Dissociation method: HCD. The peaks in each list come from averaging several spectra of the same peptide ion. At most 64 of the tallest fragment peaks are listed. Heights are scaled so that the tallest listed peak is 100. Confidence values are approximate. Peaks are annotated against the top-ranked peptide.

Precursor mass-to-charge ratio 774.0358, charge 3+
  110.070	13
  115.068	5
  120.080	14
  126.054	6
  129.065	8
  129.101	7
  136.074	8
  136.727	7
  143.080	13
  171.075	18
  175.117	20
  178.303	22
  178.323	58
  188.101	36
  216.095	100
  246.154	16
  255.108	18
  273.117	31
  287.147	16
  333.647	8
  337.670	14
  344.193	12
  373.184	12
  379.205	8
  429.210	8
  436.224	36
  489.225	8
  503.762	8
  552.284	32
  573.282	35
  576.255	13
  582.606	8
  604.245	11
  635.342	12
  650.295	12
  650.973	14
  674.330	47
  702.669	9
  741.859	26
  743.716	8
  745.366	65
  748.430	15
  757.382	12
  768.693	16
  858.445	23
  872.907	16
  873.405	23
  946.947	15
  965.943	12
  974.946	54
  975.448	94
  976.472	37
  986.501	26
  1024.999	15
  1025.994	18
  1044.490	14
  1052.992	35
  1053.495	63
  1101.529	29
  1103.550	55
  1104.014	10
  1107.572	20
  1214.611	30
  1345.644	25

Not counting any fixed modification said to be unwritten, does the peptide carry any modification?
No.

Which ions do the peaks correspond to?
* 216.095 = b(2)
* 975.448 = y(17) 2+ isotope
* 745.366 = y(7)
* 1053.495 = y(19) 2+ isotope
* 974.946 = y(17) 2+
* 674.330 = y(6)
* 436.224 = y(4)
* 188.101 = a(2)
* 1052.992 = y(19) 2+
* 573.282 = y(5)
* 273.117 = b(3)
* 1214.611 = y(11)
* 1101.529 = y(10)
* 741.859 = y(13) 2+
* 986.501 = y(9)
* 1345.644 = y(12)
* 873.405 = y(15) 2+ isotope
* 858.445 = y(8)
* 175.117 = y(1)
* 255.108 = b(3)-H2O
* 872.907 = y(15) 2+
* 287.147 = y(5) 2+
* 1044.490 = y(19)-NH3 2+
* 337.670 = y(6) 2+
* 120.080 = immonium F
* 110.070 = immonium H
* 965.943 = y(17)-H2O 2+
* 373.184 = y(7) 2+
* 379.205 = y(3)
* 429.210 = b(5)

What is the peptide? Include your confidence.
- NTGVGFFDHMLDQIATHGGFR (high, 99%)

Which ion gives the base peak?
m/z 216.095: b(2), the first 2 residues (NT), charge 1+.